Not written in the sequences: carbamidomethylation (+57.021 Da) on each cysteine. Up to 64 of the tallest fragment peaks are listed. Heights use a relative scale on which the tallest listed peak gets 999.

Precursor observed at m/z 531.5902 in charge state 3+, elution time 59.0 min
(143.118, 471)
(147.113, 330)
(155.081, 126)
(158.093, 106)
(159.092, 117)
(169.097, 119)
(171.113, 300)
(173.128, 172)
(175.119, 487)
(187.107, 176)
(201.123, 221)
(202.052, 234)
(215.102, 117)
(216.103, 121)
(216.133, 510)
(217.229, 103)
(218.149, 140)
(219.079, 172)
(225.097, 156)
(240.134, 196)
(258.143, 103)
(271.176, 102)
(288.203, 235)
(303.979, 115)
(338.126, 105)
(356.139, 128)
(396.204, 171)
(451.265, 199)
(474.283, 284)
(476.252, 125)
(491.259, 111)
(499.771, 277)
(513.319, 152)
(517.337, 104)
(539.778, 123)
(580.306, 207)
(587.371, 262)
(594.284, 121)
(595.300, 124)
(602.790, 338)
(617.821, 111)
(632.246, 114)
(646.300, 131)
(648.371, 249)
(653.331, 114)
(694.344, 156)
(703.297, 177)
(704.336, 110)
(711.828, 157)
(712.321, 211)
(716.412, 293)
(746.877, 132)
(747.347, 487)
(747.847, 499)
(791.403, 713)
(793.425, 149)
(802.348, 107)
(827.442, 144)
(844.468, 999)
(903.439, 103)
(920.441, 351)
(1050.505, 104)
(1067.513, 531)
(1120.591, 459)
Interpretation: VAMSHFEPNEYIR
Confidence in the match: confident
Also possible: none close
Mods: none
Molecular formula: C71H105N19O21S
Monoisotopic mass: 1591.7453 Da
Backbone bonds with an ion: 12 of 12
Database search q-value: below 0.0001
Protein match: Aconitate hydratase, mitochondrial (ACO2, P20004)
Position in protein: 32-44
Taxon: Bos taurus
Neutral mass: 1591.749 Da
Peak annotations: 143.118 = a2, 158.093 = y1-NH3, 171.113 = b2, 175.119 = y1, 271.176 = y2-NH3, 288.203 = y2, 338.126 = internal MSH-H2O, 356.139 = internal MSH, 396.204 = y6++, 451.265 = y3, 580.306 = y4, 594.284 = y9-NH3++, 602.790 = y9++, 646.300 = y10++, 694.344 = y5, 711.828 = y11++, 747.347 = y12++, 747.847 = y12++ M+1, 791.403 = y6, 802.348 = b7, 920.441 = y7, 1067.513 = y8

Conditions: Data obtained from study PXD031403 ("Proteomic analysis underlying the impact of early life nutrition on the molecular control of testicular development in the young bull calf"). The biological material was derived from Bos taurus. Peptides were produced with trypsin as the protease. MS instrument: Q Exactive | fragmentation: HCD.